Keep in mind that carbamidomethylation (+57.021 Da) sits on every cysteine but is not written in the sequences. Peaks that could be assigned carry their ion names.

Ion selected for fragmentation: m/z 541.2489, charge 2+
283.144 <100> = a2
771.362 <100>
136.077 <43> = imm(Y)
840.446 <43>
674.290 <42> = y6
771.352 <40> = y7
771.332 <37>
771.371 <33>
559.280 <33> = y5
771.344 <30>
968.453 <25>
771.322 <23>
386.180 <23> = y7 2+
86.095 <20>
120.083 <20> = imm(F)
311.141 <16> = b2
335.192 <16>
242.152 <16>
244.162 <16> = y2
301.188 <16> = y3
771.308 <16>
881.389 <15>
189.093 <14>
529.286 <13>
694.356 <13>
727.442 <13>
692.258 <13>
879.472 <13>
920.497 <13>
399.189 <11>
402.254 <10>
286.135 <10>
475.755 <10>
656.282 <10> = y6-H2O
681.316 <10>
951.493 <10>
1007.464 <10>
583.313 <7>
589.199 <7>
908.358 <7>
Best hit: FYPDEEGPK, secure, 99%
Calculated mass: 1080.4764 Da
Precursor mass error: +6.3 ppm
Backbone bonds with an ion: 5 of 8
From protein: Inactive glycosyltransferase 25 family member 3 (CERCAM, Q5T4B2)
Protein positions: 104-112
Taxon: Homo sapiens

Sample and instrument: Sample organism: Homo sapiens. Proteolytic enzyme: trypsin. Run on TripleTOF 5600.